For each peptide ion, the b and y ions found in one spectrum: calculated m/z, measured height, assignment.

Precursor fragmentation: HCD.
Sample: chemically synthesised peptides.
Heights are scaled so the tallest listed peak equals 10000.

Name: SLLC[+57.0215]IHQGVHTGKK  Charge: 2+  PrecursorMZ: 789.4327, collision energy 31
147.113|1306 y1
201.123|6294 b2
275.208|1237 y2
314.207|3274 b3
332.229|2722 y3
433.277|3464 y4
474.238|3816 b4
552.817|1006 y10^2
570.336|3826 y5
573.298|408 b10^2
587.322|1053 b5
623.822|1255 b11^2
632.833|4246 y11^2
652.332|439 b12^2
669.404|624 y6
689.375|5527 y12^2
716.380|4109 b13^2
724.381|2208 b6
726.426|5723 y7
852.440|1678 b7
854.484|3716 y8
909.461|776 b8
991.543|10000 y9
1008.530|2314 b9
1104.627|2900 y10
1145.588|1671 b10
1246.636|933 b11
1264.658|2769 y11
1303.658|393 b12
1377.742|903 y12

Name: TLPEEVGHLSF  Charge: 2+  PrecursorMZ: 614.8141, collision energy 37
166.086|10000 y1
215.139|1652 b2
253.118|2454 y2
503.261|1608 y4
507.748|1033 y9^2
560.283|1545 y5
659.351|775 y6
788.394|1627 y7
917.436|1498 y8
1014.489|1276 y9

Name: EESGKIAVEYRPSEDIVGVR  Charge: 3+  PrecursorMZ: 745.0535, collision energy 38
175.119|4292 y1
259.092|1351 b2
331.209|385 y3
430.277|399 y4
543.361|3855 y5
644.325|495 b6
645.844|5015 y11^2
658.388|792 y6
710.365|1279 y12^2
715.362|436 b7
759.899|2744 y13^2
795.418|10000 y14^2
851.960|6816 y15^2
874.463|541 y8
916.007|931 y16^2
944.518|2250 y17^2
971.516|3875 y9
988.034|3049 y18^2

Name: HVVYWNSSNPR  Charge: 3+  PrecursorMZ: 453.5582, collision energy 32
175.119|4299 y1
237.135|10000 b2
272.172|7441 y2
336.203|9902 b3
343.176|1871 b5^2
386.215|4583 y3
473.247|8037 y4
499.266|6650 b4
560.279|9795 y5
674.322|6353 y6

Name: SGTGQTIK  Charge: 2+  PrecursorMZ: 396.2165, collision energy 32
145.061|4519 b2
147.113|8267 y1
246.108|663 b3
260.197|2715 y2
324.190|643 y6^2
361.245|3245 y3
489.303|1512 y4
546.325|10000 y5
647.372|4465 y6
704.394|3118 y7

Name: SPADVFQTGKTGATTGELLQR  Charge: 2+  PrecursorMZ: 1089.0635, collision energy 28
175.119|3159 y1
371.156|4924 b4
470.225|3853 b5
816.457|2373 y7
846.399|2477 b8
854.455|5405 y16^2
903.989|8799 y17^2
961.503|4341 y18^2
997.021|2649 y19^2
1045.547|6543 y20^2
1045.564|6543 y10
1146.611|10000 y11
1274.706|5151 y12
1331.728|6763 y13
1432.775|5762 y14
1560.834|6709 y15
1707.902|4460 y16